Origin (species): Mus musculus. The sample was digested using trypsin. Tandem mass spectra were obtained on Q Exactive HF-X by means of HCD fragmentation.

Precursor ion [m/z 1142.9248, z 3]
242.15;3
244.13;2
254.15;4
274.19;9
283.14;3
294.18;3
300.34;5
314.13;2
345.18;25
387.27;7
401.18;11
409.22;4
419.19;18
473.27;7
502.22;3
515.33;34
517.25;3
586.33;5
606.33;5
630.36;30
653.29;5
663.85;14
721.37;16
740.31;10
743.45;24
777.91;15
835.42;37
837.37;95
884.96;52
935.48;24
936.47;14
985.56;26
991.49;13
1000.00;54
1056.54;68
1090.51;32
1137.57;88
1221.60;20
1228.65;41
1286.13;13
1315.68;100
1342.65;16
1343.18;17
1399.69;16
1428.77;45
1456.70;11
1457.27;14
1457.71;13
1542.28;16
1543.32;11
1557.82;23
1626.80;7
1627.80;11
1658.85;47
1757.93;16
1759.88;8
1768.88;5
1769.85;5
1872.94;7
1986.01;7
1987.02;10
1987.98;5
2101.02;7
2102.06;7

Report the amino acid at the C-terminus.
Arginine (R).

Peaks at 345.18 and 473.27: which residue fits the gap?
For a gap of 128.09, the match is lysine (K), with residue mass 128.09.

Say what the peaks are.
274.19 y2, 387.27 y3, 515.33 y4, 630.36 y5, 743.45 y6, 985.56 y8, 1228.65 y10, 1315.68 y11, 1428.77 y12, 1557.82 y13, 1658.85 y14, 1757.93 y15, 1872.94 y16, 1986.01 y17, 345.18 b3, 473.27 b4, 606.33 b10^2, 663.85 b11^2, 721.37 b12^2, 777.91 b13^2, 835.42 b14^2, 1768.88 b15, 884.96 b15^2, 935.48 b16^2, 1000.00 b17^2, 1056.54 b18^2, 1221.60 b21^2, 1286.13 b22^2, 1342.65 b23^2, 1456.70 b25^2, 991.49 b17-NH3^2, 242.15 internal QL, 244.13 internal DK, 1987.02 y17 isotope

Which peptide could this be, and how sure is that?
KTDKPRLEDKDDLDVTELSNEELLDQLVR [99%]

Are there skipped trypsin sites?
3 in total, after K1, R6 and K10.

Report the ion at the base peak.
For m/z 1315.68, the assignment is y11: the last 11 residues (SNEELLDQLVR), charge 1+.